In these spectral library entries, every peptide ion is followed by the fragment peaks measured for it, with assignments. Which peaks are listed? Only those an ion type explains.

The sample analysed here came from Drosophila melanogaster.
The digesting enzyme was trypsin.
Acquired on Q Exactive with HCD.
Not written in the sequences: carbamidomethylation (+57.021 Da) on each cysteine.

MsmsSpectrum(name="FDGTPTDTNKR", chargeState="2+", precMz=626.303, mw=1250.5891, peaks=[
    (112.087, 25, "immonium R-NH3"),
    (120.081, 999, "immonium F"),
    (131.082, 79, "GT-CO internal"),
    (158.093, 31, "y1-NH3"),
    (159.076, 73, "GT internal"),
    (171.113, 82, "TP-CO internal"),
    (173.055, 41, "DG internal"),
    (175.119, 334, "y1"),
    (199.108, 45, "TP internal"),
    (235.107, 246, "a2"),
    (256.092, 53, "DGT-H2O internal"),
    (263.103, 431, "b2"),
    (274.102, 41, "DGT internal"),
    (286.188, 25, "y2-NH3"),
    (296.124, 25, "PTD-H2O internal"),
    (303.213, 46, "y2"),
    (314.135, 40, "PTD internal"),
    (320.125, 203, "b3"),
    (367.691, 21, "y6++"),
    (400.227, 55, "y3-NH3"),
    (403.158, 39, "b4-H2O"),
    (416.221, 151, "y7++"),
    (417.258, 26, "y3"),
    (501.281, 33, "y4-NH3"),
    (518.305, 405, "y4"),
    (529.225, 43, "PTDTN internal"),
    (633.330, 225, "y5"),
    (657.321, 26, "PTDTNK internal"),
    (716.367, 37, "y6-H2O"),
    (717.355, 35, "y6-NH3"),
    (734.380, 293, "y6"),
    (813.421, 72, "y7-H2O"),
    (814.409, 114, "y7-NH3"),
    (831.433, 888, "y7"),
    (989.501, 135, "y9"),
    (1104.532, 54, "y10")
])
How sure: very strong

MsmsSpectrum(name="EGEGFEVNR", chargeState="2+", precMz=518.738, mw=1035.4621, peaks=[
    (102.055, 594, "a1"),
    (120.081, 999, "immonium F"),
    (158.093, 211, "y1-NH3"),
    (159.076, 158, "a2"),
    (169.061, 515, "b2-H2O"),
    (175.119, 732, "y1"),
    (187.072, 641, "b2"),
    (272.135, 383, "y2-NH3"),
    (289.162, 464, "y2"),
    (298.103, 222, "b3-H2O"),
    (334.141, 136, "EGF internal"),
    (355.126, 297, "b4-H2O"),
    (388.231, 547, "y3"),
    (499.260, 152, "y4-H2O"),
    (721.358, 572, "y6")
])
How sure: very strong

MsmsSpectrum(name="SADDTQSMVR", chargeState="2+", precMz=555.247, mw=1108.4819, peaks=[
    (101.071, 38, "immonium Q"),
    (112.087, 20, "immonium R-NH3"),
    (131.082, 999, "a2"),
    (141.066, 55, "b2-H2O"),
    (158.091, 69, "y1-NH3"),
    (159.076, 412, "b2"),
    (175.119, 337, "y1"),
    (187.071, 65, "AD internal"),
    (189.087, 26, "DT-CO internal"),
    (191.085, 23, "SM-CO internal"),
    (198.087, 21, "QS-H2O internal"),
    (199.071, 60, "DT-H2O internal"),
    (203.066, 26, "DD-CO internal"),
    (216.097, 30, "QS internal"),
    (217.082, 50, "DT internal"),
    (219.080, 37, "SM internal"),
    (230.113, 48, "TQ internal"),
    (231.061, 67, "DD internal"),
    (256.093, 30, "b3-H2O"),
    (257.160, 74, "y2-NH3"),
    (274.102, 97, "b3"),
    (274.187, 63, "y2"),
    (302.098, 21, "ADD internal"),
    (314.099, 47, "DDT-H2O internal"),
    (317.145, 25, "TQS internal"),
    (332.109, 36, "DDT internal"),
    (388.199, 29, "y3-NH3"),
    (405.226, 67, "y3"),
    (475.235, 39, "y4-NH3"),
    (492.261, 271, "y4"),
    (602.308, 38, "y5-H2O"),
    (603.297, 86, "y5-NH3"),
    (620.320, 195, "y5"),
    (703.356, 37, "y6-H2O"),
    (704.343, 25, "y6-NH3"),
    (721.366, 364, "y6"),
    (818.380, 37, "y7-H2O"),
    (836.393, 207, "y7"),
    (951.421, 292, "y8")
])
How sure: very strong

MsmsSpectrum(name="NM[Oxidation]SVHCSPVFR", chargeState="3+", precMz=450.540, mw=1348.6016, peaks=[
    (110.072, 999, "immonium H"),
    (112.088, 55, "immonium R-NH3"),
    (120.081, 313, "immonium F"),
    (133.043, 169, "immonium C(cam)"),
    (158.093, 140, "y1-NH3"),
    (175.119, 805, "y1"),
    (198.088, 36, "b2-CH4SO"),
    (259.657, 42, "y4++"),
    (305.160, 149, "y2-NH3"),
    (306.157, 79, "SVH-H2O internal"),
    (322.188, 284, "y2"),
    (324.166, 48, "SVH internal"),
    (421.256, 231, "y3"),
    (501.281, 66, "y4-NH3"),
    (518.310, 559, "y4"),
    (605.341, 223, "y5"),
    (765.373, 331, "y6"),
    (902.429, 80, "y7")
])
How sure: strong

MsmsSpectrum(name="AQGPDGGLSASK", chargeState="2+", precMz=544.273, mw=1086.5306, peaks=[
    (101.071, 78, "immonium Q"),
    (101.108, 82, "immonium K"),
    (129.102, 999, "y1-H2O"),
    (130.087, 342, "y1-NH3"),
    (147.113, 565, "y1"),
    (172.108, 57, "a2"),
    (183.076, 351, "b2-NH3"),
    (200.103, 325, "b2"),
    (216.134, 193, "y2-H2O"),
    (228.135, 53, "GGL internal"),
    (234.145, 744, "y2"),
    (240.097, 64, "b3-NH3"),
    (240.134, 67, "GLS-H2O internal"),
    (257.124, 69, "b3"),
    (258.145, 66, "GLS internal"),
    (270.108, 137, "GPD internal"),
    (305.182, 120, "y3"),
    (327.130, 65, "GPDG internal"),
    (374.206, 83, "y4-H2O"),
    (392.217, 274, "y4"),
    (416.211, 76, "y9++"),
    (505.299, 60, "y5"),
    (562.321, 50, "y6"),
    (619.342, 281, "y7"),
    (734.371, 171, "y8"),
    (888.443, 292, "y10")
])
How sure: very strong